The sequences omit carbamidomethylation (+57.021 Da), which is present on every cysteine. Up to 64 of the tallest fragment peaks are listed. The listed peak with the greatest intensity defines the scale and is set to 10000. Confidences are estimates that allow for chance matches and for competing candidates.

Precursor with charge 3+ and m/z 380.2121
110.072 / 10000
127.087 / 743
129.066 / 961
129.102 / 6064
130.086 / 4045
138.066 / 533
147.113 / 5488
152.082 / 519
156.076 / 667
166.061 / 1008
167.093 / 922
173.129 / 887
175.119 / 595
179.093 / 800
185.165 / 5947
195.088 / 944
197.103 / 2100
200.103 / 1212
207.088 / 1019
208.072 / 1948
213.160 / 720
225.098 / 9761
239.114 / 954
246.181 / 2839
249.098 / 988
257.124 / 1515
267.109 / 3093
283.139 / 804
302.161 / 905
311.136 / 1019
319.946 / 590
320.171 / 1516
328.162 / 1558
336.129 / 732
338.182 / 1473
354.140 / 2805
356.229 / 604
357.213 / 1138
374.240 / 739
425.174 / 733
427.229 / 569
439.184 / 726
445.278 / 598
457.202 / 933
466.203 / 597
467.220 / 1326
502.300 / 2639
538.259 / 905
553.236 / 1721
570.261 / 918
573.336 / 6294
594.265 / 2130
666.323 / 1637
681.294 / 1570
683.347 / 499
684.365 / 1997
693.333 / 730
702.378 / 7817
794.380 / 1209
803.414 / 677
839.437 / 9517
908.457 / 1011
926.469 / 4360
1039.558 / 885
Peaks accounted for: y1 +K 147.113, y2 +V 246.181, y3 +Q 374.240, y4 +A 445.278, y5 +G 502.300, y6 +A 573.336, y7 +E 702.378, y8 +H 839.437, y9 +S 926.469, y10 +L 1039.558, b2 +VL 213.160, y1-H2O 129.102, y1-NH3 130.086, y3-H2O 356.229, y3-NH3 357.213, y7-H2O 684.365, y9-H2O 908.457, a2 185.165, AG internal 129.066, SH-CO internal 197.103, AQ internal 200.103, SH-H2O internal 207.088, SH internal 225.098, HE-CO internal 239.114, HE-H2O internal 249.098, GAQ internal 257.124, HE internal 267.109, LSH-H2O internal 320.171, AGAQ internal 328.162, SHE-H2O internal 336.129, LSH internal 338.182, SHE internal 354.140, immonium H 110.072
Candidates: {"VLSHEAGAQVK": "99%"}
PTMs: none
Bond coverage: 10 of 10
Observed mass: 1137.614 Da
Order not fixed by the main ion series: none

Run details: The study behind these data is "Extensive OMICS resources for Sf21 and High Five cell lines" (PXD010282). Species listed for the study: Spodoptera frugiperda and Trichoplusia ni. Recorded for this sample: strain: Sf21; material: cells; extract: tryptic peptides, high pH reversed-phase prefractionated; method: MaxQuant Andromeda peak list, HCD FTMS. The protease used was trypsin. Multiply charged fragments may be listed at their singly charged m/z, since the data were charge-deconvoluted.